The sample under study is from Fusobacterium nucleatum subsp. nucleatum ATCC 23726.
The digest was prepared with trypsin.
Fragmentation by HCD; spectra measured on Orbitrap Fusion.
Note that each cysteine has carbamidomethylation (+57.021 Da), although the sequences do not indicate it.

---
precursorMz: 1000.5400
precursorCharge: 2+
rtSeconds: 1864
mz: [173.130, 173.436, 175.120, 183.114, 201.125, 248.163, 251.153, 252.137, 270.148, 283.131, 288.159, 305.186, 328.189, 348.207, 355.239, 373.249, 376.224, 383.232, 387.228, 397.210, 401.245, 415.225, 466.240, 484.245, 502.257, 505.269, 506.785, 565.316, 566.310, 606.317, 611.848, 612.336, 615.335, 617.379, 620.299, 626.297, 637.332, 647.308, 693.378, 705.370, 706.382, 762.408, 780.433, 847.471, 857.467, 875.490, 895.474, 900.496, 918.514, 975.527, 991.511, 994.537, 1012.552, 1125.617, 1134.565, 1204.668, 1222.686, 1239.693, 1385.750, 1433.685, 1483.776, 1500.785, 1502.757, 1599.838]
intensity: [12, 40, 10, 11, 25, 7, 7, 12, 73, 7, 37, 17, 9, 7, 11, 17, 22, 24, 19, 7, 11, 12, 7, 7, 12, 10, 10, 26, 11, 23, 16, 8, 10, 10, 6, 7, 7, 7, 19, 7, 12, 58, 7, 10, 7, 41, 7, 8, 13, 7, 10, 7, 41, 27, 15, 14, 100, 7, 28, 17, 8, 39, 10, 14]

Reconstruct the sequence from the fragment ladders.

In neutral form, the 2+ precursor at m/z 1000.5400 has a mass of 1999.065 Da.

y series, reading in from the C-terminus, initial value water plus a proton (19.018):
y2 248.163: +229.145 = perhaps K + T (order unknown)
y3 305.186: +57.023 = G
y4 376.224: +71.038 = A
y5 505.269: +129.045 = E
y6 606.317: +101.048 = T
y7 705.370: +99.053 = V
y8 762.408: +57.038 = G
y9 875.490: +113.082 = L/I
y10 1012.552: +137.062 = H
y11 1125.617: +113.065 = L/I
y12 1222.686: +97.069 = P
y13 1385.750: +163.064 = Y
y14 1500.785: +115.035 = D
y15 1599.838: +99.053 = V
Gap between the last y ion and the whole peptide (MH+): 400.23 = a gap that this step does not resolve

b ions read from the N-terminal end; the starting point is a proton (1.007):
b2 201.125: +200.118 = perhaps L/I + S, or T + V (order unknown)
b3 288.159: +87.034 = S
b4 401.245: +113.086 = L/I
b6 615.335: +214.090 = perhaps D + V (order unknown)

Sequence with mass gaps: [gap 200.118]SLVDYPLHLGVTEAG[gap 229.145]. L stands for leucine or isoleucine, which have the same mass.

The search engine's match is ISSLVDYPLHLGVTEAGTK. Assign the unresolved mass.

Gap 200.118 -> IS (200.116)
Gap 229.145 -> TK (229.143)
The whole peptide comes to 1999.063 Da, against 1999.065 measured.

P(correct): 0.99
What each peak is:
1222.686  y12
270.148  b3-H2O
762.408  y8
875.490  y9
1012.552  y10
1500.785  y14
288.159  b3
1385.750  y13
1125.617  y11
201.125  b2
383.232  b4-H2O
606.317  y6
376.224  y4
387.228  SSLV internal
693.378  y13^2
373.249  a4
305.186  y3
611.848  y12^2
1204.668  y12-H2O
1599.838  y15
415.225  SLVD internal
173.130  a2
401.245  b4
183.114  b2-H2O
617.379  PLHLGV internal
506.785  y10^2
615.335  b6
505.269  y5
328.189  LVD internal
1483.776  y14-NH3
900.496  y17^2
248.163  y2
251.153  LH internal
348.207  PLH internal
994.537  y10-H2O
705.370  y7
857.467  y9-H2O